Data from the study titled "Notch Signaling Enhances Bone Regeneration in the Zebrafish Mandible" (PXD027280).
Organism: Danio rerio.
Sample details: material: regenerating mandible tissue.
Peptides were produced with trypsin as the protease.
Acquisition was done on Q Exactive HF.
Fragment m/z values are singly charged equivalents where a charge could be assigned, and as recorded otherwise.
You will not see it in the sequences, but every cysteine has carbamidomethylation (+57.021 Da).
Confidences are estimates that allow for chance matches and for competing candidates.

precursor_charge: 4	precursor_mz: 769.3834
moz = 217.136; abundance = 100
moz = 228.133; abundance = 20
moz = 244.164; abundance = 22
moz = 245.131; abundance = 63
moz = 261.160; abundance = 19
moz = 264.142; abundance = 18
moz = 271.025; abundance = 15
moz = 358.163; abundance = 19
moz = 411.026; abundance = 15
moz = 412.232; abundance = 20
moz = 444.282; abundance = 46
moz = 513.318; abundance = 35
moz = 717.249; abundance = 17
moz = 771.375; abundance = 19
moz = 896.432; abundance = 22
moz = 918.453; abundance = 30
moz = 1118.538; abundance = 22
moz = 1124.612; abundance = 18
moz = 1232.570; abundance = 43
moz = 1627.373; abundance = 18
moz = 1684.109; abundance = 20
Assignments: 412.232 is y(4); 771.375 is y(7) +DLM; 918.453 is y(8) +F; 1118.538 is y(10) +EA; 1232.570 is y(11) +N; 245.131 is b(2) +LM; 217.136 is a(2); 228.133 is int IN
Possible peptides: {"LMVDEFVTHTLPFAQINEAFDLMHAGK": 0.60, "none of these": 0.40}
Measured neutral mass: 3073.504 Da